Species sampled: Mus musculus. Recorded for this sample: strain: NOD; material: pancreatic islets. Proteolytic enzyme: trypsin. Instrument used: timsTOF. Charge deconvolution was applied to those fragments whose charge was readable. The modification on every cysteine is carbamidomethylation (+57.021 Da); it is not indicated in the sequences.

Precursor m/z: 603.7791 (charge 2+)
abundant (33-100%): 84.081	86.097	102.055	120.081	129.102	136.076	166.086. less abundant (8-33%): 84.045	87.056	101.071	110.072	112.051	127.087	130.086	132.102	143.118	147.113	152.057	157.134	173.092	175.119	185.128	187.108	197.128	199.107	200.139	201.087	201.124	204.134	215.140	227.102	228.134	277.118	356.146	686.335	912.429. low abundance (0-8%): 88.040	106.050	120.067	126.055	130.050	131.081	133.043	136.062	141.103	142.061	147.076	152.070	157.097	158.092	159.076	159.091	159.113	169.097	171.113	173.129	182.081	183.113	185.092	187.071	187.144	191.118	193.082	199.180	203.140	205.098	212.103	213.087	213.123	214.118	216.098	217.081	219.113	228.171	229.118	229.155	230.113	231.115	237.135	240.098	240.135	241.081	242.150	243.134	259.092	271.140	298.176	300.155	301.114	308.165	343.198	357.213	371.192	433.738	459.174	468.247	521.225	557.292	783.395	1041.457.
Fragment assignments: 166.086 = y1 +F; 521.225 = y4 +PEE; 228.171 = b2 +KV; 357.213 = b3 +E; 557.292 = b5 +EA; 686.335 = b6 +E; 783.395 = b7 +P; 912.429 = b8 +E; 277.118 = y2-H2O; 468.247 = b4-H2O; 84.045 = imm. E-H2O; 84.081 = imm. K-NH3; 102.055 = imm. E; 120.081 = imm. F
First choice: KVEEAEPEEF 0.90
Molecular formula: C53H79N11O21 | Monoisotopic mass: 1205.5452 Da | Precursor error: -1.3 ppm | Explained intensity: 26% | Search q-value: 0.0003 | From protein: Chromobox protein homolog 3 (Cbx3, P23198) | Neutral mass: 1205.544 Da | Termini: one end was not made by the enzyme